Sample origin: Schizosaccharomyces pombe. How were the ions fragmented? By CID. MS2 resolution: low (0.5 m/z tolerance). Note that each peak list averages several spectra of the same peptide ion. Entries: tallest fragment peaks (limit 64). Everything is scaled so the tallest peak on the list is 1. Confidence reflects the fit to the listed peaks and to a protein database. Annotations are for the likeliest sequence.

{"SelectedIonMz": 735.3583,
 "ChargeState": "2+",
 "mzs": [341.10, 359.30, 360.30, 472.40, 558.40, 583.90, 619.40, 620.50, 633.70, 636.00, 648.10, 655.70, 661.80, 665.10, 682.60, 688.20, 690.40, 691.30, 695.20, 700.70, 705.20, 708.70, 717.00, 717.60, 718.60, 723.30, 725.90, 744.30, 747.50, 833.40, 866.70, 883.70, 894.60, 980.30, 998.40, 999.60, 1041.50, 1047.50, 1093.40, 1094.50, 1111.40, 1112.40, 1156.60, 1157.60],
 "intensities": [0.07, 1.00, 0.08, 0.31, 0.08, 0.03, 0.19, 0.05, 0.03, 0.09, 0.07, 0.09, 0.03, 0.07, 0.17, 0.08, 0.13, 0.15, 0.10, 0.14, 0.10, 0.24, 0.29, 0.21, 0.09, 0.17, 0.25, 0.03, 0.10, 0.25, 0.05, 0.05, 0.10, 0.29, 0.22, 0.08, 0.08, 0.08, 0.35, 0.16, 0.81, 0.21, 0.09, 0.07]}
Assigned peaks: y3 359.30; y4 472.40; y5 619.40; y6 690.40; y7 747.50; y8 894.60; y9 1041.50; y10 1156.60; b6 723.30; b9 998.40; b10 1111.40; y3-H2O 341.10; b5-H2O 558.40; b6-H2O 705.20; b8-H2O 833.40; b10-H2O 1093.40; y3 isotope 360.30; y5 isotope 620.50; b9 isotope 999.60; b10-H2O isotope 1094.50; b10 isotope 1112.40; y10 isotope 1157.60
Peptide candidates: {"EAIDM[+15.9949]FGAFIPSR": "99%"}
Modified residues: oxidation on M5; Chemical formula: C66H100N16O20S; Protein match: Midasin (mdn1, O94248); Position in protein: 376-388; Residues the ladder does not order: E1-I3, P11-R13